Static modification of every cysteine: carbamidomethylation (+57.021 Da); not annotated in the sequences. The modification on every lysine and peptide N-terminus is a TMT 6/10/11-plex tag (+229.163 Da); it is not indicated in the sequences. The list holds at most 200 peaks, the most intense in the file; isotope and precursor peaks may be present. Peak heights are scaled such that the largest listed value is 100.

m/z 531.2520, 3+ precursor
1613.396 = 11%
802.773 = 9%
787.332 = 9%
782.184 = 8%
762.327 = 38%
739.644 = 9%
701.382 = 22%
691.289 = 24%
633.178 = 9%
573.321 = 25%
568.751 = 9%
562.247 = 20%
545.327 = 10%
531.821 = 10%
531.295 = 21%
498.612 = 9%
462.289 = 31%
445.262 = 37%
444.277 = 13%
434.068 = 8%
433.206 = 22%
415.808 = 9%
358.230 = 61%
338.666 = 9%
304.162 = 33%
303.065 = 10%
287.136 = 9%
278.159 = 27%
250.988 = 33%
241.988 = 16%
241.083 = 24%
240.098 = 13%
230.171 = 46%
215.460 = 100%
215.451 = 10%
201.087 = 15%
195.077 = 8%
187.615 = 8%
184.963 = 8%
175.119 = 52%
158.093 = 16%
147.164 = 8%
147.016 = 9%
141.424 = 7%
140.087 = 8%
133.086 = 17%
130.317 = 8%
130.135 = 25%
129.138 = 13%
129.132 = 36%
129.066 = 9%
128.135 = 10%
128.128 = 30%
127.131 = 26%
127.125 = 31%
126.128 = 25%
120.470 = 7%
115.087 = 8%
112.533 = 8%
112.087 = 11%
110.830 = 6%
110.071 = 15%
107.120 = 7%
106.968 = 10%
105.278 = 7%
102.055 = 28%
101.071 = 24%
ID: QSQQEAEEEER (99%)
PTMs: only the fixed ones | Chemical formula: C60[13C]4H103N18[15N]O28 | Precursor error: +1.1 ppm | Intensity explained: 54% | Bond coverage: 10 of 10 | Neutral mass: 1590.734 Da | Residues the ladder does not order: none
Peaks accounted for:
| m/z | ion |
|---|---|
| 101.071 | imm Q |
| 102.055 | imm E |
| 112.087 | imm R-NH3 |
| 126.128 | reporter |
| 127.125 | reporter |
| 127.131 | reporter |
| 128.128 | reporter |
| 128.135 | reporter |
| 129.132 | reporter |
| 129.138 | reporter |
| 130.135 | reporter |
| 158.093 | y_1-NH3 |
| 175.119 | y_1 |
| 230.171 | whole tag |
| 287.136 | y_2-NH3 |
| 304.162 | y_2 |
| 358.230 | b_1 |
| 433.206 | y_3 |
| 445.262 | b_2 |
| 545.327 | a_3 |
| 562.247 | y_4 |
| 573.321 | b_3 |
| 691.289 | y_5 |
| 701.382 | b_4 |
| 762.327 | y_6 |

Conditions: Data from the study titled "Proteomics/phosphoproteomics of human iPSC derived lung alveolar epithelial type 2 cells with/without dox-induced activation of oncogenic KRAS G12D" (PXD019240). Derived from Homo sapiens. Recorded for this sample: strain: iPSC line with NKX2-1 GFP and SFTPC tdTomato reporters; material: iPSC-derived alveolar epithelial type 2 cells; genotype: doxycycline-inducible KRAS G12D in AAVS1; extract: whole proteome; tmt mix: doxycycline vs vehicle. enzyme=trypsin. Instrument for these spectra: Q Exactive HF-X. Charge deconvolution was applied to those fragments whose charge was readable.